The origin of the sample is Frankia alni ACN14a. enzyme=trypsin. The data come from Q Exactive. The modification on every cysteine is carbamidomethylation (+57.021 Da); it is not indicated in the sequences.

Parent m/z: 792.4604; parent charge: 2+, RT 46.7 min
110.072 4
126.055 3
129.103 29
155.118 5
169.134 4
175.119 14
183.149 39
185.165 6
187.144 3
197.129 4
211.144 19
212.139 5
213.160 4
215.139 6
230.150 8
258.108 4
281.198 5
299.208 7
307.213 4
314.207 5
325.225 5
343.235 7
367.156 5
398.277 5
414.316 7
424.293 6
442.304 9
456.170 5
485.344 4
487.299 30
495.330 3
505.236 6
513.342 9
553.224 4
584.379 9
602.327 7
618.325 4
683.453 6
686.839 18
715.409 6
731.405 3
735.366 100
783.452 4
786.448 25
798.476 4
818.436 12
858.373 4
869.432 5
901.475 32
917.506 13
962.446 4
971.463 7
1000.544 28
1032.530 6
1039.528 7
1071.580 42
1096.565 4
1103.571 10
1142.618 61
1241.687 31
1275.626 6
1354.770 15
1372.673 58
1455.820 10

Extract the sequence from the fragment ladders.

Precursor at m/z 792.4604 and 2+, hence neutral mass 1582.906 Da.

y ladder, read from the C-terminal end, beginning with water plus a proton (19.018):
y1 175.119: +156.101 = R
y? 487.299: +312.180 = a gap of unknown composition
y? 602.327: +115.028 = D
y? 715.409: +113.082 = L/I
y? 786.448: +71.039 = A
y? 901.475: +115.027 = D
y? 1000.544: +99.069 = V
y? 1071.580: +71.036 = A
y? 1142.618: +71.038 = A
y? 1241.687: +99.069 = V
y? 1354.770: +113.083 = L/I
y? 1455.820: +101.050 = T
MH+ exceeds the last y ion by 128.09, corresponding to K

b ladder (N-terminus first), start = proton (1.007):
b2 230.150: +229.143 = a gap consistent with K + T
b3 343.235: +113.085 = L/I
b4 442.304: +99.069 = V
b5 513.342: +71.038 = A
b6 584.379: +71.037 = A
b7 683.453: +99.074 = V
b8 798.476: +115.023 = D

Partial sequence: KTLVAAVDALD(312.180 Da)R. Each L may be isoleucine.

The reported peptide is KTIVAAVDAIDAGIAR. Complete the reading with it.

312.180 = AGIA (calculated 312.180)
Calculated mass 1582.904 Da; observed 1582.906 Da.

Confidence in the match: confident
Identified fragments: y1+ (175.12); int. IV-CO (185.17); int. TI-CO (187.14); int. TI-H2O (197.13); b2-H2O+ (212.14); int. IV (213.16); int. TI (215.14); b2+ (230.15); int. TIV (314.21); b3-H2O+ (325.23); b3+ (343.24); b4-H2O+ (424.29); b4+ (442.30); a5+ (485.34); y5+ (487.30); b5-H2O+ (495.33); b5+ (513.34); b6+ (584.38); y6+ (602.33); b7+ (683.45); y7+ (715.41); prec-H2O++ (783.45); y8+ (786.45); b8+ (798.48); y9+ (901.48); y10+ (1000.54); y11+ (1071.58); y12+ (1142.62); y13+ (1241.69); y14+ (1354.77); y15+ (1455.82)
Another precursor seems to contribute: SYVEQHNIPVIGGITTTAQYGK (3+), giving b7+ (858.37); y8+ (869.43); b8+ (971.46); y11+ (1096.57)